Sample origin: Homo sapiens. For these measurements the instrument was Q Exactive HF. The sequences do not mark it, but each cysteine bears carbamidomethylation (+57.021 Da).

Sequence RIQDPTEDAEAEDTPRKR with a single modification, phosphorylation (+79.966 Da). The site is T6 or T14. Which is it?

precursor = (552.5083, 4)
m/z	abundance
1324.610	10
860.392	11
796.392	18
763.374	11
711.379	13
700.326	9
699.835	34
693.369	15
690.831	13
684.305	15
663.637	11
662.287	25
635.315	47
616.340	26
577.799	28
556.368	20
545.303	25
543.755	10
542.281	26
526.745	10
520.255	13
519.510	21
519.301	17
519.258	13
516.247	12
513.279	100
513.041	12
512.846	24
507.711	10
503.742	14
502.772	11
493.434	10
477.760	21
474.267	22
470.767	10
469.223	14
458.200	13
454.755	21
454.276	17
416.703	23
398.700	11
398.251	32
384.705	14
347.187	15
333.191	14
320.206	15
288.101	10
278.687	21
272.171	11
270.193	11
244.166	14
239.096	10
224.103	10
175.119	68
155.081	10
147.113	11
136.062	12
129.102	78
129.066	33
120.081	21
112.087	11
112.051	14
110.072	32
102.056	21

Site: T14. Peptide: RIQDPTEDAEAEDT(ph)PRKR. The modification must be on T14, not on T6, to fit y8++ at 526.745 and b6 at 711.379.

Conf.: 0.99
Annotated peaks: b4 = 513.279, y1 = 175.119, y11-H3PO4++ = 635.315, y12-H3PO4++ = 699.835, b3 = 398.251, y10-H3PO4++ = 577.799, y9-H3PO4++ = 542.281, y4++ = 278.687, y8-H3PO4++ = 477.760, Imm-E = 102.056, y4 = 556.368, b6-H2O = 693.369, b6-H2O++ = 347.187, y5-H3PO4++ = 320.206, y11++ = 684.305, b8-H2O++ = 469.223, b6 = 711.379, Imm-R-NH3 = 112.087, b2 = 270.193, y8++ = 526.745, y12-H3PO4++ isotope = 700.326